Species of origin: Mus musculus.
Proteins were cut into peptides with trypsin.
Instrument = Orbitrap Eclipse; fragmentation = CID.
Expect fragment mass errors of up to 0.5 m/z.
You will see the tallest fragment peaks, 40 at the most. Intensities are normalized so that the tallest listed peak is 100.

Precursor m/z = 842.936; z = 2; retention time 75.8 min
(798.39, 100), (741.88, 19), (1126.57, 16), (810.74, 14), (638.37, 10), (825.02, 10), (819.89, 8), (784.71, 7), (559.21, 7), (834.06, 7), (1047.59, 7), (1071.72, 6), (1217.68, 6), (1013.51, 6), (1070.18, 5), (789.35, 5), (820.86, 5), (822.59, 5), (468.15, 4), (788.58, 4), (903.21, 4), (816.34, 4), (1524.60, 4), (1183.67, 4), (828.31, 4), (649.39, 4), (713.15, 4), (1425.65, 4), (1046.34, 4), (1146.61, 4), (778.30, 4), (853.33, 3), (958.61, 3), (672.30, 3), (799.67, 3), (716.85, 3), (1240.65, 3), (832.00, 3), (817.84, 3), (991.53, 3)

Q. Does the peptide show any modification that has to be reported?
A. Yes. Modification entry: a TMTpro tag on the N-terminus and carbamidomethylation on C7.

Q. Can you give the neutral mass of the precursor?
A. Neutral mass: 1683.857 Da; formula: (m/z − 1.00728) × 2.

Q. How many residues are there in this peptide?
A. Peptide length = 15 residues.

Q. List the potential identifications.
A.
* [+304.2071]-YAVGSAC[+57.0215]IGGGQGIA (confident, 99%)

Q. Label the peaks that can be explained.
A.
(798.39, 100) unassigned, (741.88, 19) unassigned, (1126.57, 16) b8, (810.74, 14) unassigned, (638.37, 10) b3, (825.02, 10) unassigned, (819.89, 8) unassigned, (784.71, 7) unassigned, (559.21, 7) y7, (834.06, 7) p-H2O^2+, (1047.59, 7) y12, (1071.72, 6) unassigned, (1217.68, 6) y14, (1013.51, 6) b7, (1070.18, 5) unassigned, (789.35, 5) unassigned, (820.86, 5) unassigned, (822.59, 5) unassigned, (468.15, 4) b1, (788.58, 4) unassigned, (903.21, 4) unassigned, (816.34, 4) unassigned, (1524.60, 4) unassigned, (1183.67, 4) b9, (828.31, 4) unassigned, (649.39, 4) unassigned, (713.15, 4) unassigned, (1425.65, 4) b12, (1046.34, 4) unassigned, (1146.61, 4) y13, (778.30, 4) unassigned, (853.33, 3) b6, (958.61, 3) unassigned, (672.30, 3) y8, (799.67, 3) unassigned, (716.85, 3) unassigned, (1240.65, 3) b10, (832.00, 3) unassigned, (817.84, 3) unassigned, (991.53, 3) unassigned

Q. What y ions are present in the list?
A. y7, y8, y12, y13 and y14.